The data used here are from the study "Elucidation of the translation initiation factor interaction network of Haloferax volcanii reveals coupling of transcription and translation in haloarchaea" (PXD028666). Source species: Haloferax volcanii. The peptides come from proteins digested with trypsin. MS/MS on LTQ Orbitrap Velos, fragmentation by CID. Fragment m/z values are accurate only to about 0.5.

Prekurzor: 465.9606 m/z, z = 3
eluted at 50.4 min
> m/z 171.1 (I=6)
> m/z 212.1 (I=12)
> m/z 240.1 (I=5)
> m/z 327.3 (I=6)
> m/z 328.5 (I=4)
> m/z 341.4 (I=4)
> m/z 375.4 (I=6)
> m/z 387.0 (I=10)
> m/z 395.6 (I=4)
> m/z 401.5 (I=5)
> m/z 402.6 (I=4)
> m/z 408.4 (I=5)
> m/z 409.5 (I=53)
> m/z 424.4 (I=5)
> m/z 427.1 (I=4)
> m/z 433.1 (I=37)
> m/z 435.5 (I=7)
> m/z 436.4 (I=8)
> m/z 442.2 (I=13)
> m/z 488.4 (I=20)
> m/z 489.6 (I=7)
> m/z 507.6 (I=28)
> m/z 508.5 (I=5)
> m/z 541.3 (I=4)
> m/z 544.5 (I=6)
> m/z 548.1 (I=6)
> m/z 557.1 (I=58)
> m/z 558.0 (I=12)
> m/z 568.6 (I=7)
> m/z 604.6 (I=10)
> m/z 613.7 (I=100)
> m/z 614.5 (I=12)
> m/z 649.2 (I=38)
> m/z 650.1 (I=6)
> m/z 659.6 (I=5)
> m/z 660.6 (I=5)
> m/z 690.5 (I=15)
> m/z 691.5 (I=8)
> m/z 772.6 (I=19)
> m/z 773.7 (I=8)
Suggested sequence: VAIVKLPSGEVKR, 0.99
Modified residues: none
Monoisotopic mass: 1394.8609 Da
Share of listed intensity explained: 63%
Bond coverage: 5 of 12
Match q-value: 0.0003
Protein match: Large ribosomal subunit protein uL2 (rpl2, A0A558GB24)
Protein positions: 135-147
Species: Haloferax volcanii
What each peak is:
> m/z 171.1 (I=6) [b_2]
> m/z 212.1 (I=12) [n/a]
> m/z 240.1 (I=5) [n/a]
> m/z 327.3 (I=6) [n/a]
> m/z 328.5 (I=4) [n/a]
> m/z 341.4 (I=4) [n/a]
> m/z 375.4 (I=6) [n/a]
> m/z 387.0 (I=10) [y_7^2+]
> m/z 395.6 (I=4) [n/a]
> m/z 401.5 (I=5) [n/a]
> m/z 402.6 (I=4) [n/a]
> m/z 408.4 (I=5) [n/a]
> m/z 409.5 (I=53) [y_11^3+]
> m/z 424.4 (I=5) [n/a]
> m/z 427.1 (I=4) [n/a]
> m/z 433.1 (I=37) [y_12^3+ or b_9^2+]
> m/z 435.5 (I=7) [n/a]
> m/z 436.4 (I=8) [n/a]
> m/z 442.2 (I=13) [n/a]
> m/z 488.4 (I=20) [n/a]
> m/z 489.6 (I=7) [n/a]
> m/z 507.6 (I=28) [y_9^2+]
> m/z 508.5 (I=5) [n/a]
> m/z 541.3 (I=4) [n/a]
> m/z 544.5 (I=6) [n/a]
> m/z 548.1 (I=6) [n/a]
> m/z 557.1 (I=58) [y_10^2+]
> m/z 558.0 (I=12) [n/a]
> m/z 568.6 (I=7) [n/a]
> m/z 604.6 (I=10) [y_11-18^2+]
> m/z 613.7 (I=100) [y_11^2+]
> m/z 614.5 (I=12) [n/a]
> m/z 649.2 (I=38) [y_12^2+]
> m/z 650.1 (I=6) [n/a]
> m/z 659.6 (I=5) [n/a]
> m/z 660.6 (I=5) [n/a]
> m/z 690.5 (I=15) [n/a]
> m/z 691.5 (I=8) [n/a]
> m/z 772.6 (I=19) [y_7]
> m/z 773.7 (I=8) [y_7 M+1]